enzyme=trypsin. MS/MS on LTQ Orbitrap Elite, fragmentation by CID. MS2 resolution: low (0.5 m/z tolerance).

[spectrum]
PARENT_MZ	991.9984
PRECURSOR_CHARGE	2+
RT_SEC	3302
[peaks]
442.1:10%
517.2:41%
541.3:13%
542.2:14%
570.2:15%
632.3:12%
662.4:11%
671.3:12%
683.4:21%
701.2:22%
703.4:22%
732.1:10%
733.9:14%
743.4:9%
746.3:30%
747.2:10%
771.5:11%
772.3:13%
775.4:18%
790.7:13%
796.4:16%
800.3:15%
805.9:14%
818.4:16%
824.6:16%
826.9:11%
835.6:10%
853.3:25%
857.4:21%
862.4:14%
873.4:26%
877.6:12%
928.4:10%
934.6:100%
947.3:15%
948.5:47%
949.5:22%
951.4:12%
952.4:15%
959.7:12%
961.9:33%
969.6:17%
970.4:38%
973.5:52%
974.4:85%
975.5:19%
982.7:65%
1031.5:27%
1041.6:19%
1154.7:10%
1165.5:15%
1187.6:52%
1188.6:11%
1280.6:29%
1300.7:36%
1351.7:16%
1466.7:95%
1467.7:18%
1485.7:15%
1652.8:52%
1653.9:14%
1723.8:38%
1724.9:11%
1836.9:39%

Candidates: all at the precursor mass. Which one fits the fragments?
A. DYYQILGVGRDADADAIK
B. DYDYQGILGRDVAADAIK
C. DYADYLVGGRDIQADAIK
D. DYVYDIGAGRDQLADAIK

Option A. How many b and y ions does each candidate match? 26 for A, 10 for B, 11 for C and 12 for D.

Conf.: 0.99
Peak assignments: [(934.6, "y17^2"), (1466.7, "b13"), (974.4, "y9"), (982.7, "precursor-18^2"), (1652.8, "b15"), (1187.6, "y12"), (517.2, "y5"), (1836.9, "b17"), (1723.8, "b16"), (1300.7, "y13"), (1280.6, "b11"), (1031.5, "y10"), (853.3, "b7 or y16^2"), (703.4, "y7"), (683.4, "b5"), (975.5, "y9 iso1"), (1467.7, "b13 iso1"), (796.4, "b6"), (818.4, "y8"), (1351.7, "b12"), (800.3, "y8-18"), (952.4, "b8"), (570.2, "b4"), (1165.5, "b10"), (733.9, "b13^2"), (542.2, "a4"), (1653.9, "b15 iso1"), (862.4, "b16^2"), (632.3, "y6"), (826.9, "b15^2"), (1188.6, "y12 iso1"), (771.5, "y15^2"), (1724.9, "b16 iso1"), (442.1, "b3")]